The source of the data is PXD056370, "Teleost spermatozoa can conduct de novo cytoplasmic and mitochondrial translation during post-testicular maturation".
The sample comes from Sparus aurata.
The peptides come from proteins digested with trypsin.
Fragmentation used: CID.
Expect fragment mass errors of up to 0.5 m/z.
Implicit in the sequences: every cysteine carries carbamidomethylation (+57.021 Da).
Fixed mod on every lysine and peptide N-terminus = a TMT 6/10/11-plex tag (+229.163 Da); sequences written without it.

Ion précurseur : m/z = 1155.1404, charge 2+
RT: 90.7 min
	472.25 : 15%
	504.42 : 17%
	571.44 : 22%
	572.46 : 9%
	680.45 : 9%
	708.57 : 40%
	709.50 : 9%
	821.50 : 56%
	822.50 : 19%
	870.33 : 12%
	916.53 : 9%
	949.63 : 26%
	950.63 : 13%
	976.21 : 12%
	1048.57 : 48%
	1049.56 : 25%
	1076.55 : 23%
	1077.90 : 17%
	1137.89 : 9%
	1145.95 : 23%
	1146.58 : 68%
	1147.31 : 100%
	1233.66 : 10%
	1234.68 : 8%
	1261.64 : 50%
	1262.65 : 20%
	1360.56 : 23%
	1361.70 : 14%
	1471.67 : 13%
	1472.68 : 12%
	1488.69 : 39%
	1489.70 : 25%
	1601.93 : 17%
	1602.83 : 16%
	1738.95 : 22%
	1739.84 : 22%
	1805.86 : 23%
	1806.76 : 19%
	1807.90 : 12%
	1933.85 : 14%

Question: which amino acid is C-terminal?
Residue: lysine (K).

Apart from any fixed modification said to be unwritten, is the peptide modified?
Negative.

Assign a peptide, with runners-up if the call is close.
EIVHIQVGQCGNQIGAK [confident]

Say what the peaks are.
472.25: b2
504.42: y3
571.44: b3
572.46: b3 isotope
680.45: a4
708.57: b4
709.50: b4 isotope
821.50: b5
822.50: b5 isotope
870.33: y14++
916.53: y7
949.63: b6
950.63: b6 isotope
976.21: y16++
1048.57: b7
1049.56: b7 isotope
1076.55: y8
1146.58: p-H2O++
1233.66: b9
1234.68: b9 isotope
1261.64: y10
1262.65: y10 isotope
1360.56: y11
1361.70: y11 isotope
1471.67: y12-NH3
1472.68: y12-NH3 isotope
1488.69: y12
1489.70: y12 isotope
1601.93: y13
1602.83: y13 isotope
1738.95: y14
1739.84: y14 isotope
1805.86: b14
1806.76: b14 isotope
1933.85: b16